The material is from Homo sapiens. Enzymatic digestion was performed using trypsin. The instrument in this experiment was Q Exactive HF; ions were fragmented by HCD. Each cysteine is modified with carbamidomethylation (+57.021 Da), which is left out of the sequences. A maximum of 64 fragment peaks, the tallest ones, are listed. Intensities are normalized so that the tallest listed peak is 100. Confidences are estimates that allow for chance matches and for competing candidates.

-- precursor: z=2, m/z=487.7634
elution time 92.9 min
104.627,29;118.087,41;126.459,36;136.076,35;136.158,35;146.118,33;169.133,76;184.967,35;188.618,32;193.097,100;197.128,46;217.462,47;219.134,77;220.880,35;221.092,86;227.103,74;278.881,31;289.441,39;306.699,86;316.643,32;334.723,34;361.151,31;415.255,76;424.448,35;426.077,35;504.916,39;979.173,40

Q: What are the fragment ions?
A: 118.087 = y1; 136.076 = imm. Y; 193.097 = a2; 219.134 = y2; 221.092 = b2; 415.255 = y4

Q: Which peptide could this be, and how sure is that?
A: GYLPEPVTV
Match confidence: confident

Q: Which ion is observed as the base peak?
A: The ion a2 accounts for m/z 193.097: the first 2 residues (GY), charge 1+, minus CO.

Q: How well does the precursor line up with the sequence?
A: The theoretical m/z is 487.7633, which gives an error of +0.2 ppm.

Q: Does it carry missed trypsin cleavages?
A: None present.